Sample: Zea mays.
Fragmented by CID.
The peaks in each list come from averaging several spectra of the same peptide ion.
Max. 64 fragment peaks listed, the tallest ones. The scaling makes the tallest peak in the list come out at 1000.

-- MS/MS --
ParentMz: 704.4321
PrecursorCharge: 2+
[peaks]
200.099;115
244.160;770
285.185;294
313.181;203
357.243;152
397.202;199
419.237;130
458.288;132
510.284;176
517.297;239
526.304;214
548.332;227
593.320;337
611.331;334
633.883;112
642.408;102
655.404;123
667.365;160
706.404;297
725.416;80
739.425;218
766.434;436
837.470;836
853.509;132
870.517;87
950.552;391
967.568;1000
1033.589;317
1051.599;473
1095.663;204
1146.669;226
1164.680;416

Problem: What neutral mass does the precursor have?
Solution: It comes to 1406.850 Da, via (m/z − 1.00728) × 2.

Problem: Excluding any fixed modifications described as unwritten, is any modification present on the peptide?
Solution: No, nothing to report.

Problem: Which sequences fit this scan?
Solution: AAGIKPEVAITIPK
Probability correct: 0.99

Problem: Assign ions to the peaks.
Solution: 967.57 -> y9 | 837.47 -> b9 | 244.16 -> y2 | 1051.60 -> b11 | 766.43 -> b8 | 1164.68 -> b12 | 950.55 -> b10 | 611.33 -> PEVAIT internal | 1033.59 -> b11-H2O | 285.19 -> a4 | 517.30 -> b11-H2O++ | 548.33 -> y10++ | 1146.67 -> b12-H2O | 526.30 -> b11++ | 1095.66 -> y10 | 313.18 -> b4 | 397.20 -> PEVA internal | 510.28 -> PEVAI internal | 667.37 -> b7 | 357.24 -> y3 | 458.29 -> y4 | 419.24 -> b9++ | 200.10 -> b3 | 642.41 -> y6 | 870.52 -> y8

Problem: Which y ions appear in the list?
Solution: y2, y3, y4, y6, y8, y9 and y10.

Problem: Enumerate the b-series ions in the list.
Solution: b3, b4, b7, b8, b9, b10, b11 and b12.

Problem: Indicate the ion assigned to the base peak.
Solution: It is y9 at m/z 967.568: the last 9 residues (PEVAITIPK), charge 1+.